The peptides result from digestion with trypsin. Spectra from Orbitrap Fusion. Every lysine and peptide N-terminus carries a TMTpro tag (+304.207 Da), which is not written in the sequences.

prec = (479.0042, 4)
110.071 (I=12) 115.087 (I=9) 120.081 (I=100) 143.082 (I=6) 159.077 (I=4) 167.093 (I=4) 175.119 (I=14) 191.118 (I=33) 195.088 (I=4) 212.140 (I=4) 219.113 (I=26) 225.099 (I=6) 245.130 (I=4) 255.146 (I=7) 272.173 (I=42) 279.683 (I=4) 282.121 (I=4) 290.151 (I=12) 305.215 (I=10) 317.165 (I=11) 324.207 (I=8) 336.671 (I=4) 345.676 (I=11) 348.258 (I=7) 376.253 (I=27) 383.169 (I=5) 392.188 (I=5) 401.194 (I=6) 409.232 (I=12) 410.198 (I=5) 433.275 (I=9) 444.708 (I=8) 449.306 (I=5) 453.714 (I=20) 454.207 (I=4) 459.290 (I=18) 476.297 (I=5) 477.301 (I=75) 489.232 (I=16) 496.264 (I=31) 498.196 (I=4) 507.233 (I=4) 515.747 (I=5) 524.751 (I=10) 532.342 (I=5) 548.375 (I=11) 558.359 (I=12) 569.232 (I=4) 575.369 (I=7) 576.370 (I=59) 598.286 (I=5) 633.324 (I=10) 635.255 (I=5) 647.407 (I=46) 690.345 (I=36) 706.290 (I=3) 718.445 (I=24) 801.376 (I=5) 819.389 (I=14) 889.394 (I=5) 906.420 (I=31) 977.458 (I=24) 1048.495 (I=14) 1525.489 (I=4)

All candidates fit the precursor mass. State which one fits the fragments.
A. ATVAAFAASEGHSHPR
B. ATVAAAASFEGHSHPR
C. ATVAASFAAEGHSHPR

A, ATVAAFAASEGHSHPR. A count of matched b and y ions gives 22 for A, 16 for B and 16 for C.

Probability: 0.99
Fragment assignments:
y1 175.119
y2 272.173
y3 409.232
y4 496.264
y5 633.324
y5 2+ 317.165
y6 690.345
y6 2+ 345.676
y7 819.389
y7 2+ 410.198
y8 906.420
y8 2+ 453.714
y9 977.458
y9 2+ 489.232
y10 1048.495
y10 2+ 524.751
y11 2+ 598.286
b1 376.253
b2 477.301
b3 576.370
b4 647.407
b5 718.445
y2-NH3 255.146
y6-H2O 2+ 336.671
y7-H2O 801.376
y7-H2O 2+ 401.194
y8-NH3 889.394
y8-H2O 2+ 444.708
y10-H2O 2+ 515.747
b2-H2O 459.290
b3-H2O 558.359
a1 348.258
a2 449.306
a3 548.375
internal AA-CO 115.087
internal AA 143.082
internal AS 159.077
internal GH-CO 167.093
internal AF-CO 191.118
internal GH 195.088
internal AF 219.113
internal HS 225.099
internal GHS 282.121
internal AAF 290.151
immonium H 110.071
immonium F 120.081
intact tag 305.215